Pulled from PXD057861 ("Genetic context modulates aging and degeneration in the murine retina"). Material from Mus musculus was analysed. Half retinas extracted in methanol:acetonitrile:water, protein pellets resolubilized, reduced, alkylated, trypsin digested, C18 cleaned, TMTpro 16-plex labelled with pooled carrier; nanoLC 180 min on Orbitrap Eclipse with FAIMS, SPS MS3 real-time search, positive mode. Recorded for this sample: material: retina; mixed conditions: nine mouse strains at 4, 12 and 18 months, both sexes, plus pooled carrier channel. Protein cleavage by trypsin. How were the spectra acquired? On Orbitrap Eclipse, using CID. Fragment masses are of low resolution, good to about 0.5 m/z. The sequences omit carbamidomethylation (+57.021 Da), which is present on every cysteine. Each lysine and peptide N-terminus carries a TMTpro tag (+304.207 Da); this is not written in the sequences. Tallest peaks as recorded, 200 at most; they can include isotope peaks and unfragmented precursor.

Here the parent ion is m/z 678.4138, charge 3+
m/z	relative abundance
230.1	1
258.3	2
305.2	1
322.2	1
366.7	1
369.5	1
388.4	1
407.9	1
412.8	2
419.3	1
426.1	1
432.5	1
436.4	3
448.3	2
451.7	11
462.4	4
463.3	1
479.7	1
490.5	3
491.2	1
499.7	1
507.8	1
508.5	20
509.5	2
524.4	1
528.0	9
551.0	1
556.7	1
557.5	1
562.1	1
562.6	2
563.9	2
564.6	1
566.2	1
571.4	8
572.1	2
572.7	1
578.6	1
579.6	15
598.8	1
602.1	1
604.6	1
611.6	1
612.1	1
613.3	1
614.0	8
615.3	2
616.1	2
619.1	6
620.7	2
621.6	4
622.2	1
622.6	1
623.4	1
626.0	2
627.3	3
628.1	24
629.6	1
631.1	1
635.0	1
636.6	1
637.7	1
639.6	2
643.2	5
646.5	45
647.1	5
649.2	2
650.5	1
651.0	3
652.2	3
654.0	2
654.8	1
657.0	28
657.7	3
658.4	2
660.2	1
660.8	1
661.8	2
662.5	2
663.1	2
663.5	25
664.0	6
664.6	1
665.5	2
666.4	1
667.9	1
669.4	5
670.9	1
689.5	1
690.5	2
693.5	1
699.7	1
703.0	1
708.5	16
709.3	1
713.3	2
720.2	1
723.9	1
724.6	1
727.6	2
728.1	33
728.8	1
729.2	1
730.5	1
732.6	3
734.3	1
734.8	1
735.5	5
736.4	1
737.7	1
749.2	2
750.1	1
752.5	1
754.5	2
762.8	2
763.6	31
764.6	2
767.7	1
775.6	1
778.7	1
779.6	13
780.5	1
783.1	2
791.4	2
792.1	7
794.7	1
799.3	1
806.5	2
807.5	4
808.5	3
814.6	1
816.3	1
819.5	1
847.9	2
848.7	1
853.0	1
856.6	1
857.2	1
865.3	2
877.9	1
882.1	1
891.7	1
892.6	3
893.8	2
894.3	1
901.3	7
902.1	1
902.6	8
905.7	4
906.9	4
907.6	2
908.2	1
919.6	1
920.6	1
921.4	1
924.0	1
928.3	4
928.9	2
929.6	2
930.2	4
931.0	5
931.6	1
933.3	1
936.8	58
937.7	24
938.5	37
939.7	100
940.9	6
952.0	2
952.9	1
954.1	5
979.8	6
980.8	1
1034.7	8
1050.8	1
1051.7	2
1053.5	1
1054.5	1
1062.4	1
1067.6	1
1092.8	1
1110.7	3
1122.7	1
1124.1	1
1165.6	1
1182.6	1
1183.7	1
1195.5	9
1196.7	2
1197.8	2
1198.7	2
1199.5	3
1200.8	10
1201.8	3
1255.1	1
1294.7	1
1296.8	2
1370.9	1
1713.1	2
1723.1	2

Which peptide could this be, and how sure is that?
KSVMSLAEAGK
Confidence in the match: confident

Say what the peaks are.
b8^2+ at 728.1 | b9^2+ at 763.6 | b7^2+ at 663.5 | b6^2+ at 628.1 | y2 at 508.5 | y4 at 708.5 | y3 at 579.6 | y5 at 779.6 | y1 at 451.7 | b4^2+ at 528.0 | b5^2+ at 571.4 | b10^2+ at 792.1 | y7 at 979.8 | b6-H2O^2+ at 619.1 | b3-H2O at 905.7 | y8 at 1110.7 | y6 at 892.6 | y10^2+ at 649.2 | y4-H2O at 690.5 | y2 M+1 at 509.5 | y6 M+1 at 893.8 | y5 M+1 at 780.5 | y7 M+1 at 980.8

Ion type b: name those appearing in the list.
b4, b5, b6, b7, b8, b9 and b10.